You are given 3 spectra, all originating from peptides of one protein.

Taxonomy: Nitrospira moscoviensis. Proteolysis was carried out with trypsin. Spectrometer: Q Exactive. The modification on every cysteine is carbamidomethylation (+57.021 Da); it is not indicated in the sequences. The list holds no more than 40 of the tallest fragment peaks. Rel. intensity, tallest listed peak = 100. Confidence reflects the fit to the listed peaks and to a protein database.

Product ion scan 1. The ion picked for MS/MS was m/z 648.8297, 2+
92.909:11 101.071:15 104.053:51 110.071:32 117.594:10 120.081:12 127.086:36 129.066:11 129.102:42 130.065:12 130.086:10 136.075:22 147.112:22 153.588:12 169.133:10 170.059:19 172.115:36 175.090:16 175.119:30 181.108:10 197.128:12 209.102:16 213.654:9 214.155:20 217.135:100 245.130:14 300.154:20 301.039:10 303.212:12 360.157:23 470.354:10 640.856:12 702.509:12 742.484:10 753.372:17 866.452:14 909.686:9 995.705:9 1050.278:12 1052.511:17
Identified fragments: 147.11 = y1 | 753.37 = y6 | 866.45 = y7 | 1052.51 = y9 | 245.13 = b2 | 360.16 = b3 | 129.10 = y1-H2O | 130.09 = y1-NH3 | 217.14 = a2 | 300.15 = LDA internal | 104.05 = immonium M | 120.08 = immonium F
Assignment: MLDALSDKFEK
Match confidence: very high, 98%

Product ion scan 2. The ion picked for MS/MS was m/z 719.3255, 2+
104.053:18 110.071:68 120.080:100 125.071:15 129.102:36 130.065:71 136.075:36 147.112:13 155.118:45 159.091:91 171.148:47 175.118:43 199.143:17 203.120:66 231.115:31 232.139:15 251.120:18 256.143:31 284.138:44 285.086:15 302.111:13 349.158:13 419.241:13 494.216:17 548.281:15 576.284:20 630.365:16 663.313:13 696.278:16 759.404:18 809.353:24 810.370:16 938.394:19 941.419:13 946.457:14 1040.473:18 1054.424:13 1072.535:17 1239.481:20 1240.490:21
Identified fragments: 175.12 = y1 | 232.14 = y2 | 494.22 = y4 | 696.28 = y6 | 809.35 = y7 | 938.39 = y8 | 1239.48 = y10 | 199.14 = b2 | 171.15 = a2 | 104.05 = immonium M | 159.09 = immonium W | 1240.49 = y10 iso1
Assignment: VVWDELSDMMGR
Match confidence: very high, 99%

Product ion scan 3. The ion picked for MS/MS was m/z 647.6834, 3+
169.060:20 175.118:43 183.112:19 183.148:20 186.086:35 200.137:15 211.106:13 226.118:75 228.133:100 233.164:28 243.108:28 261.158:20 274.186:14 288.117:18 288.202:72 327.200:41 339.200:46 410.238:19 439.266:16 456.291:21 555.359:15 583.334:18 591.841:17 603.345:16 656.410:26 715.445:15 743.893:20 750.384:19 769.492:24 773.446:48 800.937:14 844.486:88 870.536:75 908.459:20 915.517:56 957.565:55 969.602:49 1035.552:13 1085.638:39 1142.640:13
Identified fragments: 175.12 = y1 | 274.19 = y2 | 715.45 = y6 | 844.49 = y7 | 915.52 = y8 | 1142.64 = y10 | 743.89 = y13²⁺ | 186.09 = b2 | 243.11 = b3 | 169.06 = b2-NH3
Assignment: GQGVLSEQNIAEALKEVR
Match confidence: very high, 99%
Likely interfering peptide: IPQIAGIVTDLR (2+, m/z 648.38): 288.20 = y2 | 339.20 = b3 | 603.35 = y5 | 773.45 = y7 | 957.57 = y9

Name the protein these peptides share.
Signal recognition particle protein (ffh, A0A0K2GG99).

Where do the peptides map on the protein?
MLDALSDKFEK (1-11), GQGVLSEQNIAEALKEVR (18-35), VVWDELSDMMGR (77-88).

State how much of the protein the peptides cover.
covered=41; length=448 residues; coverage=9%